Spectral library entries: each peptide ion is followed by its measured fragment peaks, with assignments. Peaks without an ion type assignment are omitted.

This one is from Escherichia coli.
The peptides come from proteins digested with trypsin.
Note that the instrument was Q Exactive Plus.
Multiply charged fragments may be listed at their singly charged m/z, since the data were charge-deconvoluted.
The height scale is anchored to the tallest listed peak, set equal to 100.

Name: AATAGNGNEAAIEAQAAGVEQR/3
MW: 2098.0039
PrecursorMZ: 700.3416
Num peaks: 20
101.071 7 Q immonium
102.055 4 E immonium
175.119 7 y1
200.103 16 int. AQ
243.134 8 int. IE
244.128 4 b3
303.176 16 y2
432.219 18 y3
521.252 9 y10-NH3 2+
588.308 83 y5
659.347 100 y6
730.382 67 y7
786.329 4 b9
839.362 11 b10-H2O
858.444 39 y8
911.393 7 b11-NH3
928.415 32 b11
929.463 30 y9
1058.507 21 y10
1170.529 4 b13
Probability correct: 0.99

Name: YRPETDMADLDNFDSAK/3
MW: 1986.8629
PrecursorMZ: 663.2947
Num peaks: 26
104.053 20 M immonium
120.081 5 F immonium
129.102 5 y1-H2O
130.086 2 y1-NH3
147.112 6 y1
201.123 12 y2-NH3
229.118 11 int. DL
303.144 8 b2-NH3
305.182 15 y3
320.171 13 b2
381.678 5 b6 2+
420.209 9 y4
447.193 3 b7 2+
482.712 18 b8 2+
546.272 3 b4
567.281 4 y5
681.317 26 y6
762.341 94 b6
779.325 3 y7-NH3
796.347 100 y7
893.380 49 b7
909.424 23 y8
964.419 8 b8
1024.454 48 y9
1079.442 65 b9
1095.494 13 y10
Probability correct: 0.99